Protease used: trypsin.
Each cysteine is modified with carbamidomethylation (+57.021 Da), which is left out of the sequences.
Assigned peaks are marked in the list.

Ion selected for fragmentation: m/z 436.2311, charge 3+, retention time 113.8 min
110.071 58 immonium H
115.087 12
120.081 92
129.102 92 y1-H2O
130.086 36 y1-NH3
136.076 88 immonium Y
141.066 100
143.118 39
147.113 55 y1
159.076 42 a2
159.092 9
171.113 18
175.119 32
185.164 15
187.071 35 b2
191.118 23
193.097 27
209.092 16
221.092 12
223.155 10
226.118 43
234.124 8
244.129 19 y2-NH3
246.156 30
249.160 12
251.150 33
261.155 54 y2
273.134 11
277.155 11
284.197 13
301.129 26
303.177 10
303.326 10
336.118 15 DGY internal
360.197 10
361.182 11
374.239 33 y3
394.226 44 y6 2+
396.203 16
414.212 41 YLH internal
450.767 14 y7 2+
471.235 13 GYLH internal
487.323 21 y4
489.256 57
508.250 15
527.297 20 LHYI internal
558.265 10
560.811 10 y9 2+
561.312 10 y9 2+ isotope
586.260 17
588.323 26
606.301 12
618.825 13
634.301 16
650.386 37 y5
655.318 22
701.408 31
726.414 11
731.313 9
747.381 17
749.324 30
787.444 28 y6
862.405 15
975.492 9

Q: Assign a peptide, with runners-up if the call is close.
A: ADGYLHYILNK
Reliability: almost certain

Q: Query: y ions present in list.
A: y1, y2, y3, y4, y5, y6, y7 and y9.

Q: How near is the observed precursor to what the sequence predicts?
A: Calc. m/z 436.2312, error -0.2 ppm.

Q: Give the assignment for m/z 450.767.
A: Ion y7 2+ is the peak at m/z 450.767: the last 7 residues (LHYILNK), charge 2+.